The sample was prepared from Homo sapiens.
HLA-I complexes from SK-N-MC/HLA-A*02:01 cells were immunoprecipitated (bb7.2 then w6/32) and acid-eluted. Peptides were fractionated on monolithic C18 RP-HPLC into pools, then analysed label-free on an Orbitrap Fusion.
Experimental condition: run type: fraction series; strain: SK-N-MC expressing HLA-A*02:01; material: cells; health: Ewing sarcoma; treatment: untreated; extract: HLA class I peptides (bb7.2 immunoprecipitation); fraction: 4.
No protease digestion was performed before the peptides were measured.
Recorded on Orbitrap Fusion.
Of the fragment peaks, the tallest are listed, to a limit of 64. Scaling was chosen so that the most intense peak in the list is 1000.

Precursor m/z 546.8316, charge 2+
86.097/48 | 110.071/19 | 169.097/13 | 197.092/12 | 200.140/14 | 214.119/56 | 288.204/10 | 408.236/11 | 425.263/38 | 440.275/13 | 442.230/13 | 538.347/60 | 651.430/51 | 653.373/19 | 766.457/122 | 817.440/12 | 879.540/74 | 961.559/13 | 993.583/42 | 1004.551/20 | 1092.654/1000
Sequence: VNIDIIHRI
Reliability: confident
Alternative assignments: n/a
Molecular formula: C49H85N15O13
Calculated mass: 1091.6451 Da
Source protein: Small subunit processome component 20 homolog (UTP20, O75691)
Measured neutral mass: 1091.649 Da
Ions assigned: 1092.654 parent, 766.457 y6, 879.540 y7, 538.347 y4, 214.119 b2, 651.430 y5, 86.097 imm L/I, 993.583 y8, 425.263 y3, 110.071 imm H, 442.230 b4, 440.275 y7^2, 961.559 b8, 197.092 b2-NH3, 408.236 y3-NH3, 288.204 y2